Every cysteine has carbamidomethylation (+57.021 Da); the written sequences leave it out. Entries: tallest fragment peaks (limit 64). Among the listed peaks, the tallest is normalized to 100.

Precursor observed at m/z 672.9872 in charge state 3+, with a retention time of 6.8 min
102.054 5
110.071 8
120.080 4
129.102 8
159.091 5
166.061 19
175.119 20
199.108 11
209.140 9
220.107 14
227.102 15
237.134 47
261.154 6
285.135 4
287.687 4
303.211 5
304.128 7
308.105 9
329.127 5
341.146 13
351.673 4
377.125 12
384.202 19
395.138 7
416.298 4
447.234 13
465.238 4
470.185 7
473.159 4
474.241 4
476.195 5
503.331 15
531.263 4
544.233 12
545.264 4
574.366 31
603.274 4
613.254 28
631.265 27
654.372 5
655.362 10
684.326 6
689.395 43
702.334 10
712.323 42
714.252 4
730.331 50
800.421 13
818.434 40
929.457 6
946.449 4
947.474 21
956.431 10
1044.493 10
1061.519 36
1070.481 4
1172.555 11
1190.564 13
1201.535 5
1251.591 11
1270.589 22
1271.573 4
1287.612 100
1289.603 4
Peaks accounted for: 175.119 -> y1, 303.211 -> y2, 416.298 -> y3, 503.331 -> y4, 574.366 -> y5, 287.687 -> y5^2+, 689.395 -> y6, 818.434 -> y7, 947.474 -> y8, 474.241 -> y8^2+, 1061.519 -> y9, 531.263 -> y9^2+, 1190.564 -> y10, 1287.612 -> y11, 237.134 -> b2, 384.202 -> b3, 544.233 -> b4, 631.265 -> b5, 730.331 -> b6, 956.431 -> b8, 800.421 -> y7-18, 465.238 -> y8-18^2+, 1044.493 -> y9-17, 1172.555 -> y10-18, 1270.589 -> y11-17, 613.254 -> b5-18, 712.323 -> b6-18, 209.140 -> a2, 702.334 -> a6, 199.108 -> int. PE-28, 227.102 -> int. PE, 285.135 -> int. HF, 308.105 -> int. FC, 341.146 -> int. PEN, 377.125 -> int. FCS-18, 395.138 -> int. FCS, 470.185 -> int. PENE, 714.252 -> int. PENEED, 102.054 -> E immonium, 110.071 -> H immonium, 120.080 -> F immonium
Ranking:
#1 VHFCSVPENEEDASLKR	99%
Elemental formula: C85H133N25O30S
Calculated mass: 2015.9371 Da
Share of listed intensity explained: 83%
Observed mass: 2015.940 Da
Residues the ladder does not order: V1-H2

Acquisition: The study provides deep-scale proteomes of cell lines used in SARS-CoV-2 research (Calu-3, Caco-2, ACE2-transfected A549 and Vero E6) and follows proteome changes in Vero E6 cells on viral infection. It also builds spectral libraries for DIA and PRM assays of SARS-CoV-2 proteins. enzyme=trypsin. Note that the instrument was Orbitrap Fusion Lumos.